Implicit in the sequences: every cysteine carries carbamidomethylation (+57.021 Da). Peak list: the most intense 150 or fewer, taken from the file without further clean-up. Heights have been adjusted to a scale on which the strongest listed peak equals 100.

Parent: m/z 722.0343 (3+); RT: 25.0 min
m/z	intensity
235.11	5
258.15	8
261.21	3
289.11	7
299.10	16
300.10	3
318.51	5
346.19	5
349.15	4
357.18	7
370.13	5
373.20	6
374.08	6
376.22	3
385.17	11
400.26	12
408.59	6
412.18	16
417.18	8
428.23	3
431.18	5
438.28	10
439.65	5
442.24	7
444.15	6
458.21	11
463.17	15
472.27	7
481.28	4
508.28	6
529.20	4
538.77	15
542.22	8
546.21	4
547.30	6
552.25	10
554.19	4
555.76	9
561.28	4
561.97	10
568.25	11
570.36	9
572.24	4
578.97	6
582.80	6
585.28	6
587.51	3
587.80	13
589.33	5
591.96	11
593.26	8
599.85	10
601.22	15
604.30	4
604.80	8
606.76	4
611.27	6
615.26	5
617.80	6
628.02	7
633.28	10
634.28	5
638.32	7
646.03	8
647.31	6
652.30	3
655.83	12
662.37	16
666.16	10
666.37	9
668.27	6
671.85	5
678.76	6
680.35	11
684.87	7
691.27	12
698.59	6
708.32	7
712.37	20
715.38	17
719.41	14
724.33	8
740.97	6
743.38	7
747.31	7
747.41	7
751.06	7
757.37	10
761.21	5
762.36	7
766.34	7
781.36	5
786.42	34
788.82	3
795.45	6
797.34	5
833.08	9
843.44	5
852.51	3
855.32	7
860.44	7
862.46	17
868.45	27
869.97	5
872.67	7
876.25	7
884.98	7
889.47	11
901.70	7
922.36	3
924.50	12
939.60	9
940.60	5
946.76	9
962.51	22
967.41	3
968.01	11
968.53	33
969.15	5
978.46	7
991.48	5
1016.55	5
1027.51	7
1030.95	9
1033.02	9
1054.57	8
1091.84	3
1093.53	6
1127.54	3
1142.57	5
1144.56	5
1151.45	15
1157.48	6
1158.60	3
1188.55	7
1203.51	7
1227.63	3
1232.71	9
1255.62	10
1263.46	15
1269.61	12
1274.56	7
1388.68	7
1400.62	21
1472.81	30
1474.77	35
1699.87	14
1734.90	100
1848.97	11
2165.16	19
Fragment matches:
mz,ion
633.28,y5
889.47,y7
587.80,y10++
680.35,y12++
786.42,y14++
1734.90,y15
924.50,y16++
968.01,y17++
593.26,b5
615.26,y5-H2O
299.10,b3-H2O
412.18,b4-H2O
1142.57,b11-H2O
289.11,a3
376.22,int(IYV)
300.10,b3-H2O M+1
634.28,y5 M+1
Possible peptides: {"DNSIYVLANLGDKKPCNSR": "90%"}
Formula: C91H150N28O31S
Theoretical neutral mass: 2163.0743 Da
Bonds covered: 8 of 18
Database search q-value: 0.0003
Taxon: Homo sapiens
Measured neutral mass: 2163.081 Da
Stretches of unproven order: D1-N2, V6-L7, A8-N9, L10-D12, P15-R19

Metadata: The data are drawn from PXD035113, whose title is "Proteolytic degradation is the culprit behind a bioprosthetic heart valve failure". The sample was sourced from Homo sapiens. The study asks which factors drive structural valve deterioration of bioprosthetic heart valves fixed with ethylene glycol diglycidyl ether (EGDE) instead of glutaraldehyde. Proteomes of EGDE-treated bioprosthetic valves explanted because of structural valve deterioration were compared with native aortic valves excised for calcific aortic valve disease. Leaflet tissue homogenised in T-PER with protease inhibitors, acetone precipitation, urea, DTT/iodoacetamide, trypsin digestion, C18 ZipTip desalting; nanoUHPLC C18 (Bruker Fifteen column), timsTOF Pro DDA-PASEF, positive mode. Proteins were cut into peptides with trypsin.